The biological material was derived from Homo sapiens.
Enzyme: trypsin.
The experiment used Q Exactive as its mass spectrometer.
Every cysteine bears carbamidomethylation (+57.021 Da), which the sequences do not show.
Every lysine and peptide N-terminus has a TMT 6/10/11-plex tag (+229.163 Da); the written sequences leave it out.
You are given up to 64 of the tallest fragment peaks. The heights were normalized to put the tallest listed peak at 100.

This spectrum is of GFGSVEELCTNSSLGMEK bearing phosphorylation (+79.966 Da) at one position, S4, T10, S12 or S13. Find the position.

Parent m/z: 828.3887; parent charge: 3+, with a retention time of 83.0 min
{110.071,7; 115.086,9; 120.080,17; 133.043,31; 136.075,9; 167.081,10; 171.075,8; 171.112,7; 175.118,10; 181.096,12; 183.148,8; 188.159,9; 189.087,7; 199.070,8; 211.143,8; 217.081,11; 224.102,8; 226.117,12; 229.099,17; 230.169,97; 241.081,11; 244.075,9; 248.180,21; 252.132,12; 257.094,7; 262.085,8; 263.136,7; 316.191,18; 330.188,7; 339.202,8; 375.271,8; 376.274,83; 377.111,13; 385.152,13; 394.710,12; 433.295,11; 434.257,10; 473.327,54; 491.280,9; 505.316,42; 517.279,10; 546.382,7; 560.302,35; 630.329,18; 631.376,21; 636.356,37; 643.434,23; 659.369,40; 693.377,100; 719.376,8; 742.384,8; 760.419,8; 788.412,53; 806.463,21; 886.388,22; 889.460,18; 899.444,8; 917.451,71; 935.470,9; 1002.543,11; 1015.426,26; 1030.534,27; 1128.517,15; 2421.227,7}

The assignment to S4 agrees with b6 at 886.388, b7 at 1015.426 and b8 at 1128.517, while the assignment to T10 does not. The site that agrees with b6 at 886.388, b7 at 1015.426 and b8 at 1128.517 is S4 and not S12. What is seen for b6 at 886.388, b7 at 1015.426 and b8 at 1128.517 fits S4 and does not fit S13. The site of modification is S4; the peptide is GFGS[+79.9663]VEELCTNSSLGMEK.

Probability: 99%
Interpreted peaks:
ion	m/z
imm. F	120.08
imm. C(cam)	133.04
int. LG	171.11
intact tag	230.17
int. CT-H2O	244.08
int. CT	262.09
y1	376.27
b2	434.26
b3	491.28
y2	505.32
b4-H3PO4	560.30
y3	636.36
b5-H3PO4	659.37
y4	693.38
b6-H3PO4	788.41
y5	806.46
b6	886.39
b7-H3PO4	917.45
b7	1015.43
b8-H3PO4	1030.53
b8	1128.52